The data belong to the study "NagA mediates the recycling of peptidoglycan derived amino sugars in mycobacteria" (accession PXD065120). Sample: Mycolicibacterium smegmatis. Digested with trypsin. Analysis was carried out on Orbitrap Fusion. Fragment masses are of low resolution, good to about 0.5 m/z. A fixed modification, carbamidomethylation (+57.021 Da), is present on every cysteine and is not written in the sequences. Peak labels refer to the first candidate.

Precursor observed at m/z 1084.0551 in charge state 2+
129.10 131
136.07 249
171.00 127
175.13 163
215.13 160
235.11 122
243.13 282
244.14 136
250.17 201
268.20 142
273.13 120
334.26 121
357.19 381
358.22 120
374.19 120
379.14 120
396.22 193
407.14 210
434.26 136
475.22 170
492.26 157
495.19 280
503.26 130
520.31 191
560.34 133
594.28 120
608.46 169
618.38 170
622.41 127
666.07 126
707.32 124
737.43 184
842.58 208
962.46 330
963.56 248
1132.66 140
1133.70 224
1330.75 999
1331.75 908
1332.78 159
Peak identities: 175.13 y1 +R, 434.26 y4 +TSA, 618.38 y6 +LA, 962.46 y10, 1132.66 y12 +GI, 1330.75 y14 +PT, 666.07 y14++, 243.13 b2 +IE, 357.19 b3 +N, 520.31 b4 +Y, 608.46 y13-H2O++, 503.26 b4-NH3, 215.13 a2, 492.26 a4, 136.07 immonium Y, 358.22 b3 iso1, 963.56 y10 iso1, 1331.75 y14 iso1
ID: IENYLGFPTGISGAELATSAR
P(correct): 0.90
Precursor error: -0.0 ppm; Bonds covered: 9 of 20; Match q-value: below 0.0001; Neutral mass: 2166.096 Da; Stretches of unproven order: I1-E2, L5-F7, P8-T9, G10-I11, S12-E15, L16-A17, T18-A20